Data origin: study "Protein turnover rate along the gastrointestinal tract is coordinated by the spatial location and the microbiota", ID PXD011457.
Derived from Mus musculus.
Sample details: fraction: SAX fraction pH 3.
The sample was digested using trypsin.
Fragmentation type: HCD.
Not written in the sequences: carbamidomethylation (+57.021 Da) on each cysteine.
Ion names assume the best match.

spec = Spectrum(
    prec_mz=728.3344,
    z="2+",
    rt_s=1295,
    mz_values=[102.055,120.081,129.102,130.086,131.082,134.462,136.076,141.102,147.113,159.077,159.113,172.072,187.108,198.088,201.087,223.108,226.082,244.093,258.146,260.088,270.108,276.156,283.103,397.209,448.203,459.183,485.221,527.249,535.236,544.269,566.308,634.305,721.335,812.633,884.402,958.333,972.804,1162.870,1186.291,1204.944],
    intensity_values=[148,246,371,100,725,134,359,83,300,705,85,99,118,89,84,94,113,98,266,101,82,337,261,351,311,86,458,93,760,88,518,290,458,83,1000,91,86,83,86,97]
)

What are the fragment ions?
102.055	imm E
129.102	y1-H2O
130.086	y1-NH3
131.082	a2
136.076	imm Y
147.113	y1
159.077	b2
159.113	internal SV-CO
172.072	internal NG
187.108	internal SV
201.087	internal AE
226.082	internal EN-H2O
244.093	internal EN
258.146	y2-H2O
260.088	internal SGD
270.108	b3-H2O
276.156	y2
448.203	y4
459.183	b5
535.236	y5
634.305	y6
721.335	y7
884.402	y8

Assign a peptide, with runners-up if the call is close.
SAENGIYSVSGDEK
Estimated probability: 0.99

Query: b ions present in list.
b2 and b5.

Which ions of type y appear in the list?
y1, y2, y4, y5, y6, y7 and y8.

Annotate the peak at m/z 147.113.
The peak at m/z 147.113 belongs to y1, i.e. the last residue (K), charge 1+.

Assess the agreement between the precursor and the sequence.
We calculate m/z 728.3335, so the error is +1.2 ppm.